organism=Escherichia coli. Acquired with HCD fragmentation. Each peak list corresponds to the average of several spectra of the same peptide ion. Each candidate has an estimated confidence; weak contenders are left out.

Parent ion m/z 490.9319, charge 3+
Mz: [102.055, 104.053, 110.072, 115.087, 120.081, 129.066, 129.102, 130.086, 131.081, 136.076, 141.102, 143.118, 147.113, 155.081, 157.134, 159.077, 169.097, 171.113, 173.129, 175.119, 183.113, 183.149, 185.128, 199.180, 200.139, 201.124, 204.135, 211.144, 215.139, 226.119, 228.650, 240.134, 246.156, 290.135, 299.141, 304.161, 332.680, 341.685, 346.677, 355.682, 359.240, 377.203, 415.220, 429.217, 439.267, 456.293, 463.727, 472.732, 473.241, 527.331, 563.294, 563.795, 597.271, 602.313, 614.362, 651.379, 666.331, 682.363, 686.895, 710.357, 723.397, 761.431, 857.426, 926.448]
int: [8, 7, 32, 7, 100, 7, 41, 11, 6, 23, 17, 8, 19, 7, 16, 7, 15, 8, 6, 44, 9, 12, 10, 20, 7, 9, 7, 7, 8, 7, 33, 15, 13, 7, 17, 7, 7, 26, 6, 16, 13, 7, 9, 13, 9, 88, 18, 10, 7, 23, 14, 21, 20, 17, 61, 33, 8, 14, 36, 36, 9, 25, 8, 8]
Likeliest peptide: SHRDTLFSAPIAR (99%)
Formula: C64H103N21O19
Intensity explained: 63%
Peak assignments: 110.072 is imm. H, 120.081 is imm. F, 131.081 is internal SA-CO, 141.102 is internal AP-CO, 157.134 is internal IA-CO, 159.077 is internal SA, 169.097 is internal AP, 175.119 is y(1), 183.149 is internal PI-CO, 185.128 is internal IA, 211.144 is internal PI, 215.139 is internal TL, 228.650 is y(4)²⁺, 246.156 is y(2), 290.135 is b(5)-H2O²⁺, 299.141 is b(5)²⁺, 346.677 is b(6)-H2O²⁺, 355.682 is b(6)²⁺, 359.240 is y(3), 429.217 is b(7)²⁺, 439.267 is y(4)-NH3, 456.293 is y(4), 463.727 is b(8)-H2O²⁺, 472.732 is b(8)²⁺, 473.241 is b(8)²⁺+i, 527.331 is y(5), 597.271 is b(5), 614.362 is y(6), 682.363 is a(6), 710.357 is b(6), 761.431 is y(7), 857.426 is b(7), 926.448 is b(8)-H2O